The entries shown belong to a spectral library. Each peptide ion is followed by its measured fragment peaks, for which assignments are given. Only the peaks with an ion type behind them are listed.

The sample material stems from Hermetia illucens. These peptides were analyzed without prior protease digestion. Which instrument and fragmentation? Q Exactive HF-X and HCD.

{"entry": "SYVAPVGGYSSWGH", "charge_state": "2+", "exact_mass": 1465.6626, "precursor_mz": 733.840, "mz": [110.072, 136.076, 141.102, 143.118, 156.077, 159.092, 169.097, 169.134, 171.113, 197.129, 213.098, 223.108, 251.103, 350.171, 399.176, 421.208, 486.214, 523.738, 573.245, 850.350, 949.416, 1046.472, 1117.496], "h": [88, 36, 7, 6, 26, 12, 13, 29, 11, 18, 12, 66, 100, 53, 8, 7, 7, 20, 8, 27, 8, 40, 10], "assignment": ["immonium H", "immonium Y", "internal AP-CO", "internal VA-CO", "y1", "immonium W", "internal AP", "internal PV-CO", "internal VA", "internal PV", "y2", "a2", "b2", "b3", "y3", "b4", "y4", "y10^2", "y5", "y8", "y9", "y10", "y11"]}
Reliability: near certain